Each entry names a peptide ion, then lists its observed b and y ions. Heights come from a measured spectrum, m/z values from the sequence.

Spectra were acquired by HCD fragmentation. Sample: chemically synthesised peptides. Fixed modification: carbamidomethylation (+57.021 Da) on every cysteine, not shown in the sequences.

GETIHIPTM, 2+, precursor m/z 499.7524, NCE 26
150.058 999 y1
187.071 513 b2
251.106 317 y2
288.119 128 b3
348.159 488 y3
374.703 127 b7++
401.203 17 b4
406.720 65 y7++
425.227 98 b8++
461.243 124 y4
471.242 9 y8++
538.262 257 b5
598.302 87 y5
651.346 858 b6
711.386 96 y6
748.399 159 b7
812.433 440 y7
849.446 685 b8

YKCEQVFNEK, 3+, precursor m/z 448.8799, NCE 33
147.113 445 y1
269.137 66 y4++
276.155 377 y2
291.123 30 b4++
292.166 133 b2
355.152 161 b5++
390.198 551 y3
452.196 135 b3
537.267 999 y4
581.239 80 b4
591.285 108 y9++
636.335 292 y5
709.297 123 b5
764.394 35 y6
808.366 29 b6
893.436 32 y7
1053.467 46 y8

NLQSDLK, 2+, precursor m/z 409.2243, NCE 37
147.113 919 y1
228.134 122 b2
260.197 999 y2
356.193 31 b3
375.224 135 y3
462.256 284 y4
590.314 160 y5
703.398 47 y6

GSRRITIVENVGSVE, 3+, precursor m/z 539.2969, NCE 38
145.061 23 b2
148.060 518 y1
247.129 150 y2
285.677 10 b5++
301.162 11 b3
336.201 8 b6++
392.743 36 b7++
442.277 95 b8++
457.263 24 b4
506.799 306 b9++
563.820 999 b10++
570.347 15 b5
613.354 131 b11++
641.865 400 b12++
671.395 468 b6
685.381 430 b13++
1012.590 12 b9
1126.633 12 b10

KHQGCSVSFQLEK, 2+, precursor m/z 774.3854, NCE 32
147.113 212 y1
266.161 318 b2
276.155 157 y2
376.203 99 y6++
389.239 159 y3
394.220 117 b3
580.269 143 b10++
636.811 188 b11++
664.366 101 y5
710.338 999 y12++
751.398 235 y6
797.372 117 b7
884.404 83 b8
1154.551 456 y10
1159.531 191 b10
1272.615 121 b11
1282.610 376 y11
1419.669 106 y12

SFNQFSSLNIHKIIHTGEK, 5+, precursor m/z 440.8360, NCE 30
147.113 449 y1
235.108 659 b2
286.145 222 y5++
333.177 372 y3
349.151 320 b3
430.582 258 y11+++
434.225 739 y4
463.277 329 y8++
468.277 183 y12+++
477.209 617 b4
497.288 516 y13+++
526.298 426 y14+++
531.806 905 y9++
571.283 632 y5
588.348 355 y10++
624.278 89 b5
645.370 999 y11++
684.367 492 y6
685.353 71 b18+++
701.912 620 y12++
745.428 317 y13++
788.944 145 y14++
797.452 584 y7
925.547 426 y8
1062.605 192 y9

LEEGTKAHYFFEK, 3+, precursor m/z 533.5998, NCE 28
147.113 68 y1
243.134 390 b2
276.155 35 y2
372.177 25 b3
423.224 36 y3
433.722 19 b8++
435.711 17 y6++
471.229 10 y7++
515.254 45 b9++
535.277 35 y8++
570.292 49 y4
585.801 37 y9++
588.788 12 b10++
614.311 271 y10++
662.322 29 b11++
678.833 999 y11++
726.843 33 b12++
733.356 61 y5
743.354 478 y12++
870.414 33 y6
941.452 35 y7
1069.547 8 y8

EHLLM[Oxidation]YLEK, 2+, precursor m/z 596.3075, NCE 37
147.113 307 y1
267.109 999 b2
276.155 256 y2
320.660 29 b5++
380.193 461 b3
389.239 202 y3
493.277 108 b4
531.786 78 y8++
552.303 217 y4
640.312 138 b5
699.338 99 y5
803.376 87 b6
812.422 153 y6
916.460 20 b7
925.506 135 y7

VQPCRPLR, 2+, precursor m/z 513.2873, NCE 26
175.119 405 y1
228.134 747 b2
385.256 193 y3
399.724 999 y6++
463.753 174 y7++
541.357 22 y4
641.319 130 b5
738.372 21 b6
798.440 742 y6
851.456 341 b7

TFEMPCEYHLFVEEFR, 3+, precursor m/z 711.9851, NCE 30
175.119 38 y1
249.123 461 b2
322.187 157 y2
378.166 295 b3
451.230 73 y3
509.206 7 b4
538.780 46 y8++
580.273 78 y4
620.311 23 y9++
679.341 116 y5
684.833 19 y10++
764.848 142 y11++
813.375 999 y12++
826.409 279 y6
878.895 212 y13++
939.493 233 y7
943.416 88 y14++
1016.950 8 y15++
1076.552 223 y8
1239.616 101 y9
1368.658 51 y10
1528.689 28 y11
1625.742 29 y12

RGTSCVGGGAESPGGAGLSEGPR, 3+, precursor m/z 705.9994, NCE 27
272.172 25 y2
329.193 82 y3
388.179 19 b8++
416.690 96 b9++
452.209 99 b10++
458.236 33 y4
499.257 999 y11++
516.730 150 b11++
542.773 264 y12++
545.268 112 y5
560.246 177 b12++
562.240 32 b5
607.294 20 y13++
637.283 33 b14++
658.352 53 y6
661.309 156 b6
665.794 48 b15++
701.312 39 b16++
715.373 240 y7
718.330 67 b7
729.823 28 b17++
775.352 76 b8
777.879 14 y18++
786.410 97 y8
832.373 151 b9
843.432 109 y9
900.453 233 y10
903.410 210 b10
997.506 756 y11
1032.453 321 b11
1084.538 172 y12
1119.485 491 b12
1213.581 59 y13

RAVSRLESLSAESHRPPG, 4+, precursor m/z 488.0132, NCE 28
173.092 375 y2
270.145 192 y3
282.156 239 y5++
285.677 26 b5++
325.672 476 y6++
390.193 50 y7++
406.741 44 b7++
425.712 31 y8++
426.246 291 y4
450.257 169 b8++
469.228 59 y9++
506.799 166 b9++
508.602 50 b14+++
525.770 24 y10++
550.315 316 b10++
560.636 263 b15+++
563.305 268 y5
569.286 43 y11++
585.833 535 b11++
592.987 35 b16+++
625.338 21 b17+++
650.354 999 b12++
690.349 29 y13++
693.870 222 b13++
762.400 20 b14++
779.379 73 y7

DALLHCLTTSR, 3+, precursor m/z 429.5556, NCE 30
175.119 210 y1
187.071 296 b2
232.627 15 y4++
262.151 63 y2
300.155 53 b3
363.199 279 y3
437.714 999 y7++
464.246 396 y4
494.256 319 y8++
550.798 235 y9++
577.330 262 y5
586.316 16 y10++
710.329 18 b6
737.361 811 y6
874.420 208 y7
987.504 16 y8